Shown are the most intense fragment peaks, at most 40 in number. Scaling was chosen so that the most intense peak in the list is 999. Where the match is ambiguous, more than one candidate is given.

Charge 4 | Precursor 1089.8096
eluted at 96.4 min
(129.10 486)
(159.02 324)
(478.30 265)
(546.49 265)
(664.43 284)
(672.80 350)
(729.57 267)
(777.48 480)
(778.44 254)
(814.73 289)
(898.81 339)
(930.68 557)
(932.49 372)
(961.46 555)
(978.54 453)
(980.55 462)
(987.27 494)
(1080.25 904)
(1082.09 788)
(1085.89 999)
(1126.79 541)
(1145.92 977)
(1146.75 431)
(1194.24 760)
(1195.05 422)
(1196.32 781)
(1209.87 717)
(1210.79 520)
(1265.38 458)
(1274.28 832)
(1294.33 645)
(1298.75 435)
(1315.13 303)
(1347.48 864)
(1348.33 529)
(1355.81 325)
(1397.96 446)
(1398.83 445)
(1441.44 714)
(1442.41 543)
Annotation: 980.55 is y9, 930.68 is y16++, 987.27 is y17++ +I, 1080.25 is y18++ +W, 1145.92 is y19++ +M, 1209.87 is y20++ +Q, 1347.48 is y22++ +FQ, 898.81 is y22+++, 1397.96 is y23++ +T, 932.49 is y23+++, 1441.44 is y24++ +S, 1194.24 is y32+++, 1355.81 is y36+++, 478.30 is b4, 664.43 is b5 +W, 777.48 is b6 +I, 978.54 is b9 +GGS, 546.49 is b10++ +I, 129.10 is y1-H2O, 729.57 is b14-H2O++, 961.46 is y24+++ or b9-NH3, 159.02 is imm(W), 778.44 is b6 M+1
What it could be: {"KYSVWIGGSILASLSTFQQMWISKQEYDESGPSIVHRK": 0.90}
Modified residues: none; Elemental formula: C198H303N51O58S; Calculated mass: 4355.2049 Da; Precursor mass error: +1.0 ppm; Intensity explained: 55%; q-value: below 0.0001; Precursor neutral mass: 4355.209 Da; Stretches of unproven order: K1-Y2, S3-V4, G7-S9, L11-L14, F17-Q18, S23-E29, S30-K38

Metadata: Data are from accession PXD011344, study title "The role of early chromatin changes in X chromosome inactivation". The sample is from Mus musculus. Conditions of this sample: strain: TX1072 female embryonic stem cell line or derived clone; material: embryonic stem cell nuclear extract; extract: anti-FLAG immunoprecipitation, on-bead digest. Proteolysis was carried out with trypsin. Instrument: Orbitrap Fusion; fragmentation: HCD. Fragments were measured at unit resolution, so match them within 0.5 m/z.